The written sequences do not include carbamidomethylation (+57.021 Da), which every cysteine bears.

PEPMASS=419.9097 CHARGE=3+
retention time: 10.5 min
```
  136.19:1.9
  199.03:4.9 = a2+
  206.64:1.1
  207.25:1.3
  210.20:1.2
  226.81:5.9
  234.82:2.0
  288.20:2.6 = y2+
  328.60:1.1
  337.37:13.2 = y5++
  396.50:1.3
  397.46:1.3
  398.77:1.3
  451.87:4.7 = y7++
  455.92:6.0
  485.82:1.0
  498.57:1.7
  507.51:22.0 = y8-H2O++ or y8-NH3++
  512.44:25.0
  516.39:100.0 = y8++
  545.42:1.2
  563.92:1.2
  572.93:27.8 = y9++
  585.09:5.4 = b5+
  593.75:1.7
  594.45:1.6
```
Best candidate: LIENDKKELR (confidence 99%)
Modified residues: none; Chemical formula: C54H96N16O18; Calculated mass: 1256.7089 Da; Mass error: -1.3 ppm; Backbone bonds with an ion: 5 of 9; Measured neutral mass: 1256.707 Da

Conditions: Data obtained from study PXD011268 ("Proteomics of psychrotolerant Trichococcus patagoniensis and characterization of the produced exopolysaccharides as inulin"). Sampled organism(s): Trichococcus patagoniensis. Protease for the digest: trypsin. MS instrument: LTQ Orbitrap | fragmentation: CID. Fragment m/z values are accurate only to about 0.5.